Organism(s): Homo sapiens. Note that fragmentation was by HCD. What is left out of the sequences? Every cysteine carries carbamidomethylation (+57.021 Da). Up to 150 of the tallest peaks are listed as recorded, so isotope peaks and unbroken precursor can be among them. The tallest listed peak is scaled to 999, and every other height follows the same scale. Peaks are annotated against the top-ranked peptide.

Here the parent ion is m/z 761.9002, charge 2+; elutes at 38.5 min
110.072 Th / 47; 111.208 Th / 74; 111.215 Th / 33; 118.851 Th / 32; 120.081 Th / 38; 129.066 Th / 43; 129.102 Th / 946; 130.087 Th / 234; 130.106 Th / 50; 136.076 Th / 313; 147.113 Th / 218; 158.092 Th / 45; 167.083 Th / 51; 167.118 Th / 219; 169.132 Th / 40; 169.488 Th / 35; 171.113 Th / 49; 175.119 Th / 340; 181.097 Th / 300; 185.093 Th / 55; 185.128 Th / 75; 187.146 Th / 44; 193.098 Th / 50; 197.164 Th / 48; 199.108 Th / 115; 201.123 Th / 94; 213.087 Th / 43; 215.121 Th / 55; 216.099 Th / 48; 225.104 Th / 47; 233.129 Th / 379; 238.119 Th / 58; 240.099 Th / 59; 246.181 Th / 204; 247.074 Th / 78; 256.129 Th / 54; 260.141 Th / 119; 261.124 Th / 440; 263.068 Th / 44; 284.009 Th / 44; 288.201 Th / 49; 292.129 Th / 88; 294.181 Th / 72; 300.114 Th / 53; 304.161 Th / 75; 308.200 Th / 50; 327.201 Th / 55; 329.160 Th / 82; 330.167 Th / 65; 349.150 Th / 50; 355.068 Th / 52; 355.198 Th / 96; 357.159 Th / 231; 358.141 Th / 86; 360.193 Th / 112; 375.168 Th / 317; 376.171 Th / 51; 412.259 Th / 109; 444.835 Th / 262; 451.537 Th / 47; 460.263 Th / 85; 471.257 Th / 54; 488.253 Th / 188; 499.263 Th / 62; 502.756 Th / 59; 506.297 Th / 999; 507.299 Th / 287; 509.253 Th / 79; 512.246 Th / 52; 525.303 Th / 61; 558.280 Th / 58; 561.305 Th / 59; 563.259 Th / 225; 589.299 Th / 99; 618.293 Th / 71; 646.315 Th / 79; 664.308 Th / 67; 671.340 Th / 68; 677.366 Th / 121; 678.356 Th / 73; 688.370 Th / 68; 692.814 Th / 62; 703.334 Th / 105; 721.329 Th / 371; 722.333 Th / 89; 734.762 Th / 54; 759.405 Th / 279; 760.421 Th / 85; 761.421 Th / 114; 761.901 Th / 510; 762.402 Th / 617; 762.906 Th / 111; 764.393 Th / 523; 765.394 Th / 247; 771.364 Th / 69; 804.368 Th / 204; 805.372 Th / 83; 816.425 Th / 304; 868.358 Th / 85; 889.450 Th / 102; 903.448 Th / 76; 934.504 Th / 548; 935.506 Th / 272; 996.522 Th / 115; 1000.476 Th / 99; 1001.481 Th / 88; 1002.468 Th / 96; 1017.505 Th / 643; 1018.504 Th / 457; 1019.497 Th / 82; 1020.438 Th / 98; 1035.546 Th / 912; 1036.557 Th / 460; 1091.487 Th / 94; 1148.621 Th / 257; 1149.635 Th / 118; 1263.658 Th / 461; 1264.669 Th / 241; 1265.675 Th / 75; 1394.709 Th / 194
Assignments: y(1) +K (147.113), y(2) +V (246.181), y(4) +PY (506.297), y(6) +GN (677.366), y(7) +S (764.393), y(9) +GL (934.504), y(10) +T (1035.546), y(11) +I (1148.621), y(12) +D (1263.658), y(13) +M (1394.709), b(2) +KM (260.141), b(3) +D (375.168), b(4) +I (488.253), b(5) +T (589.299), b(6) +G (646.315), b(7) +L (759.405), b(9) +SG (903.448), b(10) +N (1017.505), b(10)++ (509.253), y(1)-H2O (129.102), y(1)-NH3 (130.087), b(3)-H2O (357.159), b(3)-NH3 (358.141), b(10)-NH3 (1000.476), a(5) (561.305), precursor++ (761.901), GL internal (171.113), LS internal (201.123), PY-CO internal (233.129), MD internal (247.074), PY internal (261.124), DIT internal (330.167), PYV internal (360.193), imm(Y) (136.076), y(1)-H2O isotope (130.106), b(3) isotope (376.171), y(4) isotope (507.299), precursor++ isotope (762.402), precursor++ 2nd isotope (762.906), y(7) isotope (765.394), y(9) isotope (935.506), b(10)-NH3 isotope (1001.481), b(10) isotope (1018.504), y(10) isotope (1036.557), y(11) isotope (1149.635), y(12) isotope (1264.669), y(12) 2nd isotope (1265.675)
Best hit: KMDITGLSGNPYVK 99%
PTMs: none
Molecular formula: C67H111N17O21S
Monoisotopic mass: 1521.7861 Da
Source protein: Synaptotagmin-11 (SYT11, Q9BT88)
Measured neutral mass: 1521.786 Da
Residues whose order the peaks leave open: P11-Y12